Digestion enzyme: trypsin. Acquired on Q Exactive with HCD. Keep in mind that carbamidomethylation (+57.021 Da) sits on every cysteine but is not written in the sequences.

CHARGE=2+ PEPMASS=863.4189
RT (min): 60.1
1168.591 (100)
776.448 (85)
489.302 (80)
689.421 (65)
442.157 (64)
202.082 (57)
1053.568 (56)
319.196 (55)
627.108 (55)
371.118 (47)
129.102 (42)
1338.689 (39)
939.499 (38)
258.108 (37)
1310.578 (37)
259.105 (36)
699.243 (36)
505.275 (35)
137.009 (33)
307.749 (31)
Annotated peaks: y(3) at 319.196, y(5) at 489.302, y(7) at 689.421, y(8) at 776.448, y(9) at 939.499, y(10) at 1053.568, y(11) at 1168.591, y(13) at 1338.689, b(2) at 202.082, b(3) at 259.105, y(1)-H2O at 129.102, b(4)-NH3 at 371.118, b(5)-NH3 at 442.157, int(GEA) at 258.108
ID: SNGEAVDNYSSLGLTAK - 0.99
Formula: C72H116N20O29 | Theoretical neutral mass: 1724.8217 Da | Intensity explained: 78% | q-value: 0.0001 | Measured neutral mass: 1724.823 Da | Order not shown by the fragments: S1-N2, A5-V6, S11-L12, G13-L14, T15-K17